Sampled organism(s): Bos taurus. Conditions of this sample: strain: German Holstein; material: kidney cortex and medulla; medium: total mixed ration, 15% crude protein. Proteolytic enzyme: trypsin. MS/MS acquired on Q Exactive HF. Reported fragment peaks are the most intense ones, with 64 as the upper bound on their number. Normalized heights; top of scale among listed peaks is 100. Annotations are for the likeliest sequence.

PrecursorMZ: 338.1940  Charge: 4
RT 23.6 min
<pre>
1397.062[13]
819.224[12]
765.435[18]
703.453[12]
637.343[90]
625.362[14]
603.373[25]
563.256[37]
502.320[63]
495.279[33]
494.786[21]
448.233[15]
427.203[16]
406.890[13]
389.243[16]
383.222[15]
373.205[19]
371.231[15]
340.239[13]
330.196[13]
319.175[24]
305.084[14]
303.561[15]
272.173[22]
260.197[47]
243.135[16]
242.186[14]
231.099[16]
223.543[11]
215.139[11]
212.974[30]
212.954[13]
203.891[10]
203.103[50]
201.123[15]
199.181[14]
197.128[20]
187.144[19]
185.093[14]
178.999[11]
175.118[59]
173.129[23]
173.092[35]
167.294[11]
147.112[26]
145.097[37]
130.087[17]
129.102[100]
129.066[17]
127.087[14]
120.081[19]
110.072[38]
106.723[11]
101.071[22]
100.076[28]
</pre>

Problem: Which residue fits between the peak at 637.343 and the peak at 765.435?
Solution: The residue mass of lysine (K) is 128.095, which matches the gap of 128.092.

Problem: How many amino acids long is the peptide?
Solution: It contains 11 residues.

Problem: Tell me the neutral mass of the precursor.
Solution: The value is 1348.747 Da, the product of (m/z − 1.00728) and 4.

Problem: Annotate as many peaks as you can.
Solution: 175.12 y1 | 427.20 y3 | 637.34 y5 | 319.18 y5++ | 765.44 y6 | 383.22 y6++ | 215.14 b2 | 494.79 y8-H2O++ | 495.28 y8-NH3++ | 197.13 b2-H2O | 187.14 a2 | 101.07 imm. Q | 110.07 imm. H

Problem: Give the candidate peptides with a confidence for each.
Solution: LTEQLKPLHDR
Confidence: confident, 99%